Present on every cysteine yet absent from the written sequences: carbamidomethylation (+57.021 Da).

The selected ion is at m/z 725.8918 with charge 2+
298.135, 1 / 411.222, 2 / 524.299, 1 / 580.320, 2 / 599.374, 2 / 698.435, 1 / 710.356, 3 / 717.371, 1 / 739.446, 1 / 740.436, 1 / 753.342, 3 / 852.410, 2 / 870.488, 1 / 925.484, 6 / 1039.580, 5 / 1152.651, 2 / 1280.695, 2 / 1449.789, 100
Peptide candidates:
1) LTLSALVDGK(hib)SFN - tentative
Fragment annotation: 753.34 -> y6, 852.41 -> y7, 599.37 -> b6, 698.44 -> b7, 870.49 -> b9, 717.37 -> parent-NH3++

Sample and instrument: Species of origin: Mus musculus. Sample details: material: kidney. Digestion was done with trypsin. The peptides were measured on timsTOF Pro. Multiply charged fragments may be listed at their singly charged m/z, since the data were charge-deconvoluted.